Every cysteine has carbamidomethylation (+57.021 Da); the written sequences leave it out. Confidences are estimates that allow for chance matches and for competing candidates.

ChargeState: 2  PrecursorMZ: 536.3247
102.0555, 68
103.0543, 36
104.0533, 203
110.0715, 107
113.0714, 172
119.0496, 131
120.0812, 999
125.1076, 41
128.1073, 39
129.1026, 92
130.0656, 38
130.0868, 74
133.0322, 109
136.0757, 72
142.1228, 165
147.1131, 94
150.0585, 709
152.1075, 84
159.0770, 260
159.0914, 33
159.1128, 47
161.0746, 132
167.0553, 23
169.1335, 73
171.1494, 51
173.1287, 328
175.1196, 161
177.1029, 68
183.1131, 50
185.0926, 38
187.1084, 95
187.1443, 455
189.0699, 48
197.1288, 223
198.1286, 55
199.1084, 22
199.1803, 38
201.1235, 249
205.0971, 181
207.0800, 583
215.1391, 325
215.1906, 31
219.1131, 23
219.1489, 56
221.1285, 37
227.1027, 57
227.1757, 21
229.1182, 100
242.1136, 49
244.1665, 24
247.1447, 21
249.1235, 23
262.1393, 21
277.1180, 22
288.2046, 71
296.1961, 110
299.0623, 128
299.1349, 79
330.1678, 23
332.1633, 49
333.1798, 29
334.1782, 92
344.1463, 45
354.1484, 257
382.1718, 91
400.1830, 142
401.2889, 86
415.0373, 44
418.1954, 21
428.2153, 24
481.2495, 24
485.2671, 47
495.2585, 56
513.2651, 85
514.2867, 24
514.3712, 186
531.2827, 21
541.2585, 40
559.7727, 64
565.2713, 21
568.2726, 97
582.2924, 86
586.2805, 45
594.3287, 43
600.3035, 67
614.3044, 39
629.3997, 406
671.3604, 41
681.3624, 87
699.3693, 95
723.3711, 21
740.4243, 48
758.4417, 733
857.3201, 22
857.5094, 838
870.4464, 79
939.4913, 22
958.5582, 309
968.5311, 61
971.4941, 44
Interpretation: LTVEDIILR [0.99]
PTMs: none | Chemical formula: C48H86N12O15 | Error: +1.2 ppm | Share of listed intensity explained: 34% | Backbone bonds with an ion: 8 of 8 | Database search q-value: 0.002 | Organism: Gallus gallus | Measured neutral mass: 1070.635 Da | Residues whose order the peaks leave open: none
Annotation: imm(E) = 102.0555, y1+ = 175.1196, a2+ = 187.1443, b2-H2O+ = 197.1288, b2+ = 215.1391, y2+ = 288.2046, b3-H2O+ = 296.1961, int TVE = 330.1678, int VED = 344.1463, y3+ = 401.2889, y4+ = 514.3712, y5+ = 629.3997, b6+ = 671.3604, y6-H2O+ = 740.4243, y6+ = 758.4417, y7+ = 857.5094, y8+ = 958.5582

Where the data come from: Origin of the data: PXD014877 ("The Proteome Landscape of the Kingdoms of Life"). The proteins underwent trypsin digestion. Acquired on Q Exactive with HCD.